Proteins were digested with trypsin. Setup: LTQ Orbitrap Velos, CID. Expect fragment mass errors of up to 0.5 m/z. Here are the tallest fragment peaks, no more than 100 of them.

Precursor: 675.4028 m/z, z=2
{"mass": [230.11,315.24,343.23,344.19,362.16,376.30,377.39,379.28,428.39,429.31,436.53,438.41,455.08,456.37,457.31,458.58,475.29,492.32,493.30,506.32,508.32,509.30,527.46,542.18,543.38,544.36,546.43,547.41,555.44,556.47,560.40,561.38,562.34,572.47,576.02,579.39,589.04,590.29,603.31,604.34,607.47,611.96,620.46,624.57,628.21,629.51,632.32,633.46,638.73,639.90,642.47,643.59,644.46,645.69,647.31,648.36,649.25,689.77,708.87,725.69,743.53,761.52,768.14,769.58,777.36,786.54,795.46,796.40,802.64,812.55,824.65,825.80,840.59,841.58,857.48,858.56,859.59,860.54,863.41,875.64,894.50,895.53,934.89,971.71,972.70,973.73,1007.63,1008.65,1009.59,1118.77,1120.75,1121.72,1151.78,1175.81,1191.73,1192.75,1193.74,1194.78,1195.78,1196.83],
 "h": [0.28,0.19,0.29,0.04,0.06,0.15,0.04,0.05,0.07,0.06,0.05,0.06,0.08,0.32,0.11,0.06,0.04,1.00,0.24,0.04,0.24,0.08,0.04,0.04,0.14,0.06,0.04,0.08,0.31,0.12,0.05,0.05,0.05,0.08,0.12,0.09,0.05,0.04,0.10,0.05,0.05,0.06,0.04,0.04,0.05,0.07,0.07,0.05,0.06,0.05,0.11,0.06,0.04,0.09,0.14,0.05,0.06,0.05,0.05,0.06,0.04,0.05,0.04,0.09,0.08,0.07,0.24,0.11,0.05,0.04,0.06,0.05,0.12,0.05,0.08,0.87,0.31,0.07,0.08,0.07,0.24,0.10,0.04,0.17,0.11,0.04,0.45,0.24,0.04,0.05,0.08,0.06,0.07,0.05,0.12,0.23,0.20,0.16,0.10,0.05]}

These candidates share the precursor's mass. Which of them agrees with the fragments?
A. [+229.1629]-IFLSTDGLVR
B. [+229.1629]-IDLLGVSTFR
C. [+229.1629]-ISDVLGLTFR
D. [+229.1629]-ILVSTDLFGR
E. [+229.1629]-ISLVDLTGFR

Candidate D. The number of matched b and y ions is 5 for A, 5 for B, 4 for C, 15 for D and 7 for E.

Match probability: 0.99
Labelled peaks:
315.24: a1
343.23: b1
362.16: y3-NH3
379.28: y3
428.39: a2
438.41: b2-H2O
456.37: b2
457.31: b2 M+1
475.29: y4-NH3
492.32: y4
493.30: y4 M+1
527.46: a3
555.44: b3
556.47: b3 M+1
590.29: y5-NH3
642.47: b4
643.59: b4 M+1
743.53: b5
795.46: y7
796.40: y7 M+1
840.59: b6-H2O
841.58: b6-H2O M+1
858.56: b6
859.59: b6 M+1
894.50: y8
895.53: y8 M+1
971.71: b7
972.70: b7 M+1
1007.63: y9
1008.65: y9 M+1
1118.77: b8
1175.81: b9